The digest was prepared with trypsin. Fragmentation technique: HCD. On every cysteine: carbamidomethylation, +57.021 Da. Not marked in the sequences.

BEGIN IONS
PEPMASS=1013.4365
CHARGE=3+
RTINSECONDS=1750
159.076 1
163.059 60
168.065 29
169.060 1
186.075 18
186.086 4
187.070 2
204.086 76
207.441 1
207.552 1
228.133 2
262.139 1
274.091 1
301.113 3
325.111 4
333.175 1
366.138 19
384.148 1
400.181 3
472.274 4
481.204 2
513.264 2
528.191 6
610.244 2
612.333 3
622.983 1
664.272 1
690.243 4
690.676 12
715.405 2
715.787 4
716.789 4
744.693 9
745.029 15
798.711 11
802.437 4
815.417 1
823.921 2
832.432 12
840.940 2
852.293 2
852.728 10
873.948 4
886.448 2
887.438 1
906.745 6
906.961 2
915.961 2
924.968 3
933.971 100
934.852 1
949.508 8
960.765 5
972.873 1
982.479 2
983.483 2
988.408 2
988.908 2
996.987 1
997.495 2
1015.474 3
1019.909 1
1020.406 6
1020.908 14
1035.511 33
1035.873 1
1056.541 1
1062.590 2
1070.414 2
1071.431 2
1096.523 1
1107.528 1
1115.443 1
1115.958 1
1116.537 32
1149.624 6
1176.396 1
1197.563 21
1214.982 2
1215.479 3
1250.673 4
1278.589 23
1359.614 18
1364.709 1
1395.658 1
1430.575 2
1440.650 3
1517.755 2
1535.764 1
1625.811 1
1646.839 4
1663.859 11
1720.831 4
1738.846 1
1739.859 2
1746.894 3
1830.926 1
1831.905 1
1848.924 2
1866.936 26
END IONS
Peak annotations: 169.060: b2-NH3; 186.086: b2; 301.113: b3; 333.175: y3; 400.181: b4; 513.264: b5; 612.333: b6; 664.272: y6; 982.479: b10-H2O; 983.483: b10-H2O iso1; 1019.909: y18++
Candidate sequences:
* NADVLVAESTPPGNDEPYTEQM[+15.9949]GNCGEK	highly likely
PTMs: oxidation on M22
Monoisotopic mass: 3037.2917 Da
Intensity explained: 3%
Cleavages seen: 8 of 27
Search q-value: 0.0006
Precursor neutral mass: 3037.288 Da
Stretches of unproven order: N1-A2, A7-T10, P11-M22, G23-C25, G26-K28